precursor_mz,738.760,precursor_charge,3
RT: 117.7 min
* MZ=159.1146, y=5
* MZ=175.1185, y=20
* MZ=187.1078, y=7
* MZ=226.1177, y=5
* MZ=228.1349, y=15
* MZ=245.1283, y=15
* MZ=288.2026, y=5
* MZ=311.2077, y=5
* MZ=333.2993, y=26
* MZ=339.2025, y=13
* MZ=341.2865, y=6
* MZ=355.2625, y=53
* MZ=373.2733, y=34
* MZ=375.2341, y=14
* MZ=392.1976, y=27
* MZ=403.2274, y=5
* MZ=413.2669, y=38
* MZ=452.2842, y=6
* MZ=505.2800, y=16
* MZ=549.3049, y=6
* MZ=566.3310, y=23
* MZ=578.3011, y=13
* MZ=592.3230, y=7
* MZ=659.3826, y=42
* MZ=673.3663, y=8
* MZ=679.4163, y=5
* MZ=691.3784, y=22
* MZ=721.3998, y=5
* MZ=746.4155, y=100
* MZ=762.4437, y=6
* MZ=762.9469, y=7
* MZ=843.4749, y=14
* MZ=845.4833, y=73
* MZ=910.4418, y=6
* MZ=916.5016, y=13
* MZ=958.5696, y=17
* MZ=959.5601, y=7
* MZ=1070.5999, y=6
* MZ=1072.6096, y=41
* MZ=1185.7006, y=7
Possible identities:
#1 VSPFFIPGALINLVSGQVSIR	99%
Theoretical neutral mass: 2213.2572 Da
Share of listed intensity explained: 68%
Bonds covered: 12 of 20
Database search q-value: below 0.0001
Organism: Paracoccus denitrificans
Precursor neutral mass: 2213.258 Da
Stretches of unproven order: V1-S2, P3-F5, P7-L10, G16-V18
Peak assignments: 175.12 [y1]; 288.20 [y2]; 375.23 [y3]; 659.38 [y6]; 746.42 [y7]; 845.48 [y8]; 958.57 [y9]; 1072.61 [y10]; 1185.70 [y11]; 762.44 [y15++]; 187.11 [b2]; 578.30 [b5]; 691.38 [b6]; 673.37 [b6-H2O]; 159.11 [a2]; 226.12 [int. PGA]; 228.13 [int. IN]; 245.13 [int. PF]; 339.20 [int. IPGA]; 392.20 [int. PFF]; 452.28 [int. PGALI]; 505.28 [int. PFFI]; 566.33 [int. PGALIN]; 762.95 [y15++ iso1]

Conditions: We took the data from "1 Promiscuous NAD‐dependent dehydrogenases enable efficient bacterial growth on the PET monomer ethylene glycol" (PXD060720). Sampled organism(s): Paracoccus denitrificans SD1. The sample: material: cells. Proteins were subjected to digestion with trypsin. These are HCD spectra acquired on Orbitrap Exploris 480.